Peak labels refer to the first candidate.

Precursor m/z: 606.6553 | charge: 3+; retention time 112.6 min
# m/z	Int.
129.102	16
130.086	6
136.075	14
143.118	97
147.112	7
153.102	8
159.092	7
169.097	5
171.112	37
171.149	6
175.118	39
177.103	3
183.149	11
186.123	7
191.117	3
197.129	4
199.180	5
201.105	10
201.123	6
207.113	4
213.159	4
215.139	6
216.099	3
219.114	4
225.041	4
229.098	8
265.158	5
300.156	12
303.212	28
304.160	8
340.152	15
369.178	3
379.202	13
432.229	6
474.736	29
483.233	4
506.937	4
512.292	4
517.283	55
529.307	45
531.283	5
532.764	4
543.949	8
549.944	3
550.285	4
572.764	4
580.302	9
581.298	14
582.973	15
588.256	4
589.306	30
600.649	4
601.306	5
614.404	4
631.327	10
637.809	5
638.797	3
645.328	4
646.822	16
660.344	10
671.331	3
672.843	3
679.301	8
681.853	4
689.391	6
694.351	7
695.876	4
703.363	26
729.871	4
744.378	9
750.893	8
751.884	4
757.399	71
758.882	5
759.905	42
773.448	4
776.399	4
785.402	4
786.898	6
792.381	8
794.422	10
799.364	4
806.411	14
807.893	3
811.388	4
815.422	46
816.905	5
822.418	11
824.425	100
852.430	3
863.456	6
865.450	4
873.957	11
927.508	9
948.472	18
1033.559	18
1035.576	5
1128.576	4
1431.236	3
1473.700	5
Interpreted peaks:
| m/z | ion |
|---|---|
| 143.118 | a2 |
| 153.102 | b2-H2O |
| 171.112 | b2 |
| 175.118 | y1 |
| 201.105 | int PM-CO |
| 213.159 | int LV |
| 229.098 | int PM |
| 265.158 | y4++ |
| 300.156 | b3 |
| 303.212 | y2 |
| 379.202 | y6++ |
| 506.937 | y13+++ |
| 529.307 | y4 |
| 582.973 | y15+++ |
| 600.649 | precursor-H2O+++ |
| 637.809 | y11-H2O++ |
| 646.822 | y11++ |
| 660.344 | y5 |
| 679.301 | b6 |
| 694.351 | y12-H2O++ |
| 703.363 | y12++ |
| 750.893 | y13-H2O++ |
| 757.399 | y6 |
| 759.905 | y13++ |
| 792.381 | b7 |
| 815.422 | y14-H2O++ |
| 822.418 | b15++ |
| 824.425 | y14++ |
| 865.450 | y15-NH3++ |
| 873.957 | y15++ |
| 927.508 | y8 |
| 948.472 | b9 |
Sequence: AVELLDLVGIPMPEKR and a calcium ion in place of two protons (+37.947 Da), position not fixed by the fragments
Conf.: 90%
From protein: Oligopeptide ABC transporter ATP-binding protein (BATR1942_03365, A0ABM5LUV5)
Organism: Bacillus atrophaeus
Neutral mass: 1816.944 Da

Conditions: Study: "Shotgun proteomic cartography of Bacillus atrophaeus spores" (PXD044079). Sample organism: Bacillus atrophaeus ATCC 9372. The sample: strain: ATCC 9372; material: spores; extract: SDS-PAGE single band, trypsin digest. Digestion protease: trypsin. Instrument: Q Exactive HF.